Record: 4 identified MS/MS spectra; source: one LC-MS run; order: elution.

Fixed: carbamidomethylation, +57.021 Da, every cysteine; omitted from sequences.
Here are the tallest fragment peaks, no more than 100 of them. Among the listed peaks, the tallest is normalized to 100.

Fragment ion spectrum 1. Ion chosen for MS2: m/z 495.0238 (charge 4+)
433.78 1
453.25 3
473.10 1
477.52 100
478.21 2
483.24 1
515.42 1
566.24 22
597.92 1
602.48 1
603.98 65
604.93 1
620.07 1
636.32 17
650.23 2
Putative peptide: APIGRPSPMSPWGKPTLGK (prob. 90%)
Mods: none
Share of listed intensity explained: 47%
Protein match: Large ribosomal subunit protein uL2 (rplB, A6QJ89)
Neutral mass: 1976.066 Da
Peaks accounted for: y16^3+ (566.24), y17^3+ (603.98), y18^3+ (636.32)

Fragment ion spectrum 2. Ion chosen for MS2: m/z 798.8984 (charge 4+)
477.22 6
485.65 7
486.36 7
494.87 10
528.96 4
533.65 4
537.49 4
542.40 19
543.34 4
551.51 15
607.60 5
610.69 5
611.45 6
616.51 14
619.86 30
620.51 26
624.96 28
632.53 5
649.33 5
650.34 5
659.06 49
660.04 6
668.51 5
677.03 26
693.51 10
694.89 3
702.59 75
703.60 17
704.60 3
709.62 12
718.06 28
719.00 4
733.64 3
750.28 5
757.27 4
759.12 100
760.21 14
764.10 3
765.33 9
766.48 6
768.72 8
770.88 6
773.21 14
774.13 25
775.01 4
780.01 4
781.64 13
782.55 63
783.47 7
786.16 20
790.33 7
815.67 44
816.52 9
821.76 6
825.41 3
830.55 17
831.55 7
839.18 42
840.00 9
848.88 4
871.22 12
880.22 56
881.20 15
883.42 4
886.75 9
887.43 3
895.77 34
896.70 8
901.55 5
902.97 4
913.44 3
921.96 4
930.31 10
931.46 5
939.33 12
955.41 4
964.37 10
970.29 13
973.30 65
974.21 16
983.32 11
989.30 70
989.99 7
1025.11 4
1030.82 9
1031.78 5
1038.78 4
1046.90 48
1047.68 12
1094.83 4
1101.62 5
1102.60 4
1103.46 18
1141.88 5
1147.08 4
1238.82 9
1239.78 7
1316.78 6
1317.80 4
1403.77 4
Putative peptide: NNGGGHLNHSLFWELLSPNSEEKGTVVEK (prob. 99%)
Mods: none
Share of listed intensity explained: 56%
Protein match: Superoxide dismutase [Mn/Fe] 1 (sodA, P0A0J1)
Neutral mass: 3191.564 Da
Peaks accounted for: b10^2+ (494.87), b11^2+ (551.51), b12^2+ (624.96), y12^2+ or b18^3+ (659.06), y13^2+ (702.59), b13^2+ (718.06), y14^2+ (759.12), b14^2+ (782.55), y15^2+ (815.67), b15^2+ (839.18), y16^2+ (880.22), b9-18 (883.42), b16^2+ (895.77), b9 (901.55), b17^2+ (939.33), b10-18 or y26^3+ (970.29), y17^2+ or b27^3+ (973.30), y27^3+ (989.30), y18^2+ (1046.90), b11 (1101.62), y19^2+ (1103.46), y12 (1316.78), y12 isotope (1317.80), y13 (1403.77)

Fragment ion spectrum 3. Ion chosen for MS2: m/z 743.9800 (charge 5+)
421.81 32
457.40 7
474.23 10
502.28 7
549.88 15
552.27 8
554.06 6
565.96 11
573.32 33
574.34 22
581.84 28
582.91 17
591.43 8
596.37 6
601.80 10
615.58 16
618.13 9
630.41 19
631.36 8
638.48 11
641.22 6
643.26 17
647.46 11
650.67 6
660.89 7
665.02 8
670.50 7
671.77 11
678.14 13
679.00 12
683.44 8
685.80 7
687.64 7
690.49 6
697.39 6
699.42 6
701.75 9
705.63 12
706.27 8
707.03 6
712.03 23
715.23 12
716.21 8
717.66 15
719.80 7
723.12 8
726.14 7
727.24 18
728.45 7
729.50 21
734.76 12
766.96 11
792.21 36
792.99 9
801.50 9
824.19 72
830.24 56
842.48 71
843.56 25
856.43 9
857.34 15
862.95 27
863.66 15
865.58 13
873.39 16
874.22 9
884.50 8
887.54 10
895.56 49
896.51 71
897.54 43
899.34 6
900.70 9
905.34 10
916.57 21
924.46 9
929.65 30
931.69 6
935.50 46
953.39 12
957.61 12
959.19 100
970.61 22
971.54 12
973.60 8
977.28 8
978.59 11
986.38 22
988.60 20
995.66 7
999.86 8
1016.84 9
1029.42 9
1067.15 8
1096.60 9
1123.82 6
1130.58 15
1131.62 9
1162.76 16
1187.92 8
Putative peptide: DKHPDADKLSVLNVNVGNDTLQIVCGAPNVEAGQK (prob. 99%)
Mods: only the fixed ones
Share of listed intensity explained: 32%
Protein match: Uncharacterized protein (NWMN_1635, A0A0H3KDC8)
Neutral mass: 3714.864 Da
Peaks accounted for: y8^2+ (421.81), y9^2+ (457.40), b13^2+ (717.66), b14^2+ (766.96), b22^3+ (792.21), b15^2+ (824.19), y8 (842.48), y8 isotope (843.56), y17^2+ (900.70), b26^3+ (935.50), y18^2+ (957.61), b18^2+ (959.19), y10 (970.61), y10 isotope (971.54), b19^2+ (1016.84), b20^2+ (1067.15), b21^2+ (1123.82), y11 (1130.58), y11 isotope (1131.62), b22^2+ (1187.92)

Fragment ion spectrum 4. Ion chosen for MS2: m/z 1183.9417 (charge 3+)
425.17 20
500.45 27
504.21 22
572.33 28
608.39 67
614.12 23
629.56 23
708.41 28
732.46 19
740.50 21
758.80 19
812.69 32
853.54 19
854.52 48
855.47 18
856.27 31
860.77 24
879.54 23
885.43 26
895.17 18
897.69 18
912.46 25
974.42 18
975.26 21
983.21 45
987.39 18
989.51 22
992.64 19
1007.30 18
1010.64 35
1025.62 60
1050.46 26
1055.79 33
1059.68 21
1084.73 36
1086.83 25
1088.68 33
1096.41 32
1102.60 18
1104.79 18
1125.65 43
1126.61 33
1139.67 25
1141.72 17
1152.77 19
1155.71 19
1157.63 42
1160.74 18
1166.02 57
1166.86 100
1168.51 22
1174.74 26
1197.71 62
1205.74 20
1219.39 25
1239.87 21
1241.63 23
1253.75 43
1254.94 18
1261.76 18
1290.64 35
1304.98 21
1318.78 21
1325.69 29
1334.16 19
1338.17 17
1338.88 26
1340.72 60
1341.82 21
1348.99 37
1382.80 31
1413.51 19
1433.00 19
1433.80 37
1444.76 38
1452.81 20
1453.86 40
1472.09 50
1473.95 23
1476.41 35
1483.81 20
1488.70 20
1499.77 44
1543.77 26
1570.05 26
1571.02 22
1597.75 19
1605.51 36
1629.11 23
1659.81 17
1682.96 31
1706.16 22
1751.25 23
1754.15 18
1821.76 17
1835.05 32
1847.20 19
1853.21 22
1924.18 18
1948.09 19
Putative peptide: LPVVNFAAGGVATPQDAALMMELGADGVFVGSGIFK (prob. 90%)
Mods: none
Share of listed intensity explained: 24%
Protein match: Pyridoxal 5'-phosphate synthase subunit PdxS (pdxS, A6QEH1)
Neutral mass: 3548.803 Da
Peaks accounted for: y6 (608.39), y8 (854.52), y8 isotope (855.47), y17^2+ (879.54), y10-18 (992.64), y20^2+ (1007.30), y10 (1010.64), b11 (1025.62), y11 (1125.65), y11 isotope (1126.61), b13 (1197.71), y13 (1253.75), y13 isotope (1254.94), b26-18^2+ (1261.76), b28^2+ (1348.99), b30^2+ (1472.09), b32^2+ (1543.77), b34^2+ (1629.11), b20 (1924.18)

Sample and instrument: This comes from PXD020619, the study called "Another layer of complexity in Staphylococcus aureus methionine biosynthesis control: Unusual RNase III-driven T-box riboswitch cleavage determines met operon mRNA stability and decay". The sample was taken from Staphylococcus aureus subsp. aureus str. Newman. The sample was digested using trypsin. Fragmentation = CID. MS2 resolution: low (0.5 m/z tolerance).